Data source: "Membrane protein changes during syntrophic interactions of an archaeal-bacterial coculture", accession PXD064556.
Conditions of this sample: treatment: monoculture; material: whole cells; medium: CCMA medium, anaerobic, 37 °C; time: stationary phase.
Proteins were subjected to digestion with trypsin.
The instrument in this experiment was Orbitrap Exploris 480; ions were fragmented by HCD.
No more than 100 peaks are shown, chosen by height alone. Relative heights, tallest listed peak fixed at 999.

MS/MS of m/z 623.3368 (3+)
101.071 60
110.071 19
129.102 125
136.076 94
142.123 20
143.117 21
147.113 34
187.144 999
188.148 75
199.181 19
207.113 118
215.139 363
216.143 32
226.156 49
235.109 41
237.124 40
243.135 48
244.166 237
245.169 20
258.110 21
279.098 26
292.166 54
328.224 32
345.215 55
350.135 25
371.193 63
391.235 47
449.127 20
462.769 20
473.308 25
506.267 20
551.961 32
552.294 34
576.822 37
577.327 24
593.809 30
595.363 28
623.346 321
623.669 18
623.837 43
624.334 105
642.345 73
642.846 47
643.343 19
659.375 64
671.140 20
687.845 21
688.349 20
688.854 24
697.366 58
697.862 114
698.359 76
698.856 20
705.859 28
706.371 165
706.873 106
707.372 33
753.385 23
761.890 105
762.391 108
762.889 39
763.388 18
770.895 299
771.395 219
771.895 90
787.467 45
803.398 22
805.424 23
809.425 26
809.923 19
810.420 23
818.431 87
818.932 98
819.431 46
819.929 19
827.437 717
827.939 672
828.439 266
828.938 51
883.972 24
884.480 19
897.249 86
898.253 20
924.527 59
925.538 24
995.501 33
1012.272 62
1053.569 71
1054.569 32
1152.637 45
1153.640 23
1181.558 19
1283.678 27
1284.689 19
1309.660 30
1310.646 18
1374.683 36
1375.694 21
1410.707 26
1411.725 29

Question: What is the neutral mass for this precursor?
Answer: Multiplying (m/z − 1.00728) by 3 gives a neutral mass of 1866.989 Da.

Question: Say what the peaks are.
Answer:
ion	m/z
y1 +K	147.113
y2 +P	244.166
y3 +T	345.215
y4 +K	473.308
y6 +GE	659.375
y7 +K	787.467
y8 +H	924.527
y8++	462.769
y9 +E	1053.569
y10 +V	1152.637
y10++	576.822
y11 +M	1283.678
y11++	642.345
y12 +Q	1411.725
y12++	706.371
y13++ +E	770.895
y14++ +I	827.437
y14+++	551.961
y15++ +I	883.972
b2 +TI	215.139
b3 +I	328.224
b13++	762.391
y1-H2O	129.102
y2-H2O	226.156
y12-H2O++	697.366
y12-NH3++	697.862
y13-H2O++	761.890
y14-H2O++	818.431
y14-NH3++	818.932
b13-H2O++	753.385
a2	187.144
int. IE	243.135
int. EQ	258.110
int. IEQ	371.193
imm Q	101.071
imm H	110.071
a2 isotope	188.148
b2 isotope	216.143
y2 isotope	245.169
y14+++ isotope	552.294
y10++ isotope	577.327
y11++ isotope	642.846
y11++ 2nd isotope	643.343
y12-NH3++ isotope	698.359
y12-NH3++ 2nd isotope	698.856
y12++ isotope	706.873
y12++ 2nd isotope	707.372
b13++ isotope	762.889
b13++ 2nd isotope	763.388
y13++ isotope	771.395
y13++ 2nd isotope	771.895
y14-NH3++ isotope	819.431
y14-NH3++ 2nd isotope	819.929
y14++ isotope	827.939
y14++ 2nd isotope	828.439
y14++ 3rd isotope	828.938
y15++ isotope	884.480
y8 isotope	925.538
y9 isotope	1054.569
y10 isotope	1153.640
y11 isotope	1284.689

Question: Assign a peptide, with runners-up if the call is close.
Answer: TIIEQMVEHKGEKTPK
Confidence: 99%